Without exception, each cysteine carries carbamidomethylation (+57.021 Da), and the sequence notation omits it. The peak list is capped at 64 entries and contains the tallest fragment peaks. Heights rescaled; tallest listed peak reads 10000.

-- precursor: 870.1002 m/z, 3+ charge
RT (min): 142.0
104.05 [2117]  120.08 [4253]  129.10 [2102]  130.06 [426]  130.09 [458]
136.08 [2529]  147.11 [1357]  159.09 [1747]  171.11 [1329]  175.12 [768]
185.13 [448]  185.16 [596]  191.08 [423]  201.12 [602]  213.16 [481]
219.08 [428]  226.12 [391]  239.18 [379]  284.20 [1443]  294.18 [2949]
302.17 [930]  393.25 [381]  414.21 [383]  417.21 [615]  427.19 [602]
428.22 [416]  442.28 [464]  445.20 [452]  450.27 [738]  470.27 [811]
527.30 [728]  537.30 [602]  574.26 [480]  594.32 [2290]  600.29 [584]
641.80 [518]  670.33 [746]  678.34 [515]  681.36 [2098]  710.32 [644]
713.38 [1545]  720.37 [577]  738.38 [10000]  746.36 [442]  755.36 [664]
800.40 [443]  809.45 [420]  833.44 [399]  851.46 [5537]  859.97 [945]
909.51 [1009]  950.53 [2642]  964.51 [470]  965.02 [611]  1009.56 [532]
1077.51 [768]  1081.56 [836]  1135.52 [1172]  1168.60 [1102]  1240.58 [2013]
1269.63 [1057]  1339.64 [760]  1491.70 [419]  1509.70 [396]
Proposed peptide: VAIWGWSYGGYVTSMVLGSGSGVFK
Confidence: firm, 99%
Competing matches: none
Chemical formula: C123H178N28O33S | Calculated mass: 2607.2832 Da | Error: -1.7 ppm | Explained intensity: 79% | Bonds covered: 21 of 24 | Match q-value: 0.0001 | From protein: Dipeptidyl peptidase 4 (Dpp4, P28843) | Protein positions: 618-642 | Protein's organism: Mus musculus | Neutral mass: 2607.279 Da
Peak labels:
738.38: y8
851.46: y9
120.08: imm F
294.18: y2
950.53: y10
136.08: imm Y
594.32: y6
104.05: imm M
129.10: y1-H2O
681.36: y7
1240.58: b11
159.09: imm W
713.38: b6
284.20: b3
147.11: y1
171.11: b2
1168.60: y12
1269.63: y13
1081.56: y11
470.27: b4
1077.51: b10
1339.64: b12
450.27: y4
527.30: b5
537.30: y5
201.12: internal-VT
185.16: internal-VL-CO
720.37: y8-H2O
213.16: internal-VL
442.28: a4
130.09: y1-NH3
185.13: internal-AI
800.40: b7
219.08: internal-SM
191.08: internal-SM-CO
833.44: y9-H2O
1509.70: b14-H2O
393.25: y3

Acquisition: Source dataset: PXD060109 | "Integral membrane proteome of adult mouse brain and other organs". Sample: Mus musculus. Conditions of this sample: genotype: wild type; material: intestine; extract: integral membrane fraction (carbonate-extracted); time: adult. Cleavage enzyme: trypsin.